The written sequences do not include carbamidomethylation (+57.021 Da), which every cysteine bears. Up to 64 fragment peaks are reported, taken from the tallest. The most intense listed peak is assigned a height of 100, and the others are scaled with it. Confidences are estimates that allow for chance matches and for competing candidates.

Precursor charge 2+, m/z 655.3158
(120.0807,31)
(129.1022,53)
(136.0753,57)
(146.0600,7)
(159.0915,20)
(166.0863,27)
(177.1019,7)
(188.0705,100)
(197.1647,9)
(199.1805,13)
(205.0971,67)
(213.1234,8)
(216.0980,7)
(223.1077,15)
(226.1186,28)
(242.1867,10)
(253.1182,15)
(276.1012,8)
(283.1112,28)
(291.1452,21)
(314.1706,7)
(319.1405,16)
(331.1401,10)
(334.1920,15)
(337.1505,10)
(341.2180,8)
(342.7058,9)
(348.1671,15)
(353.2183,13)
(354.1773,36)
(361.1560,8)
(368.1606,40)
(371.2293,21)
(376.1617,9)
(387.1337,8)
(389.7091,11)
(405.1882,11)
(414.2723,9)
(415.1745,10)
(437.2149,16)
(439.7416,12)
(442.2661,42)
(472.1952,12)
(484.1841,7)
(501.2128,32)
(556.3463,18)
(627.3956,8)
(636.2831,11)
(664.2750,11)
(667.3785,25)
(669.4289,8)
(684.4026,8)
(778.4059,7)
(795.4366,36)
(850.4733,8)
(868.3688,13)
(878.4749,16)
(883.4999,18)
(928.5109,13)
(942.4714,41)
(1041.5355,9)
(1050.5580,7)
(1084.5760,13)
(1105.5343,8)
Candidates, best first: {"KLEAPQQM[Oxidation]YW": "99%"}
Formula: C60H88N14O17S
Calculated monoisotopic mass: 1308.6173 Da
Mass error: -0.2 ppm
Measured neutral mass: 1308.617 Da
Order taken from the database: K1-L2, P5-Q6
Interpreted peaks:
| m/z | ion |
|---|---|
| 136.08 | imm. Y |
| 159.09 | imm. W |
| 205.10 | y1 |
| 242.19 | b2 |
| 314.17 | int. LEA |
| 334.19 | b6++ |
| 353.22 | b3-H2O |
| 354.18 | int. PQQ |
| 368.16 | y2 |
| 371.23 | b3 |
| 389.71 | b7-NH3++ |
| 414.27 | a4 |
| 442.27 | b4 |
| 501.21 | int. PQQM[Oxidation] |
| 664.28 | int. PQQM[Oxidation]Y |
| 667.38 | b6 |
| 778.41 | b7-NH3 |
| 795.44 | b7 |
| 868.37 | y6 |
| 878.47 | b8-CH4SO |
| 942.47 | b8 |
| 1041.54 | b9-CH4SO |
| 1105.53 | b9 |

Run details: Organism: Caenorhabditis elegans. Sample conditions: strain: syp-4::ha(ie29); gfp::cosa-1(meIs8); genotype: HA-tagged SYP-4, GFP-tagged COSA-1; material: meiotic nuclei from germline; time: young adult (48 hours after L1); medium: peptone-enriched nematode growth medium with E. coli OP50; treatment: bait: anti-HA antibody (SYP-4::HA); extract: anti-HA immunoprecipitation, in-gel digestion. Proteins were cut into peptides with chymotrypsin.